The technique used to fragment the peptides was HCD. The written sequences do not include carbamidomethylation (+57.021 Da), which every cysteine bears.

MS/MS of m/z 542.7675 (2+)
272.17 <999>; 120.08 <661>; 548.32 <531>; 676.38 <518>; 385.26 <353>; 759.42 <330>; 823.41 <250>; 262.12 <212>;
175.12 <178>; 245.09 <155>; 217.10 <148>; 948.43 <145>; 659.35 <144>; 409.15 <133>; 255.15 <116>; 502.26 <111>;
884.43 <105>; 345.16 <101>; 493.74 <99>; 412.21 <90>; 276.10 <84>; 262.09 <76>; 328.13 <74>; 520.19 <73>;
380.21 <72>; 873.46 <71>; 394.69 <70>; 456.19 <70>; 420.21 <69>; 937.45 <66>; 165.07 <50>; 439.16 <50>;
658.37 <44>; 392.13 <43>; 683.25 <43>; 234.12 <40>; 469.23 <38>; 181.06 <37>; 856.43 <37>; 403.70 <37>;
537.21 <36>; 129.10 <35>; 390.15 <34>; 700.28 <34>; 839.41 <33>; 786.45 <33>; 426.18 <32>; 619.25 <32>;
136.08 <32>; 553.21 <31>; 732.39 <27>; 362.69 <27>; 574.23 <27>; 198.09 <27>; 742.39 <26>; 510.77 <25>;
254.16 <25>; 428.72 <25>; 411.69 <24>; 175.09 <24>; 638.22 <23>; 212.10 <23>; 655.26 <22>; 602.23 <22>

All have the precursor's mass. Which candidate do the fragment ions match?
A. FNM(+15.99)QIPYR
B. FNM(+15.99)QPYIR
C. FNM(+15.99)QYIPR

Answer: C (FNM(+15.99)QYIPR). b and y ions matched in the spectrum: 10 for A, 10 for B and 13 for C.

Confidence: secure
Assigned peaks: y2 = 272.17; imm. F = 120.08; y4 = 548.32; y5 = 676.38; y3 = 385.26; y6-CH4SO = 759.42; y6 = 823.41; b2 = 262.12; y1 = 175.12; b2-NH3 = 245.09; y5-NH3 = 659.35; b3 = 409.15; y2-NH3 = 255.15; b3-CH4SO = 345.16; y6²⁺ = 412.21; int. M(+15.99)Q = 276.10; int. NM(+15.99) = 262.09; b4-NH3 = 520.19; y6-CH4SO²⁺ = 380.21; y7-CH4SO = 873.46; y7 = 937.45; int. M(+15.99)QY = 439.16; b3-NH3 = 392.13; b5-NH3 = 683.25; a2 = 234.12; y7²⁺ = 469.23; y6-NH3²⁺ = 403.70; b4 = 537.21; int. NM(+15.99)Q = 390.15; b5 = 700.28; imm. Y = 136.08; int. NM(+15.99)QY = 553.21; prec-CH4SO²⁺ = 510.77; y2-H2O = 254.16